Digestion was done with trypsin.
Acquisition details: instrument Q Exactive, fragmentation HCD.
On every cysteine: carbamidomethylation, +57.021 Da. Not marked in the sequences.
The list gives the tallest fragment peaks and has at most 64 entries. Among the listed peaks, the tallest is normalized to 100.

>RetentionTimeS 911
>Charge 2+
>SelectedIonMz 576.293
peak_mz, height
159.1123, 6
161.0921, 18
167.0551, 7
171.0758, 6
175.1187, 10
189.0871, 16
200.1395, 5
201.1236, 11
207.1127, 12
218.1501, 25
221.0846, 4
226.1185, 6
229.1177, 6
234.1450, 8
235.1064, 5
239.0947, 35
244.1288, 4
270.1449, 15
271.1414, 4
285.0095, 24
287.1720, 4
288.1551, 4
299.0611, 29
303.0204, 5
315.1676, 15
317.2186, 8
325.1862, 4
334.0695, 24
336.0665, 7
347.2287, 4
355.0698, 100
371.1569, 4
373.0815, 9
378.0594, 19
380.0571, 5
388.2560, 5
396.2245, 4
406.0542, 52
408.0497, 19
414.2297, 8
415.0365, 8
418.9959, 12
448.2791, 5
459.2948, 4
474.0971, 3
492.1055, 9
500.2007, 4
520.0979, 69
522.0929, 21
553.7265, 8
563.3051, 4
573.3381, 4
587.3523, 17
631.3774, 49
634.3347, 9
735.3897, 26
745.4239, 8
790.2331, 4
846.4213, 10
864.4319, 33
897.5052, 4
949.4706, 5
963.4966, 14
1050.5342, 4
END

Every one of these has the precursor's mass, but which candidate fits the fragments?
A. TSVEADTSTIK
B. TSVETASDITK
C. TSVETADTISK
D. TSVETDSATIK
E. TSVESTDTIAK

Which one? C, TSVETADTISK. b and y ions matched: 7 for A, 8 for B, 11 for C, 7 for D and 7 for E.

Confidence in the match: 99%
Peak assignments:
161.0921: a2
171.0758: b2-H2O
189.0871: b2
234.1450: y2
270.1449: b3-H2O
288.1551: b3
347.2287: y3
448.2791: y4
563.3051: y5
634.3347: y6
735.3897: y7
846.4213: y8-H2O
864.4319: y8
963.4966: y9
1050.5342: y10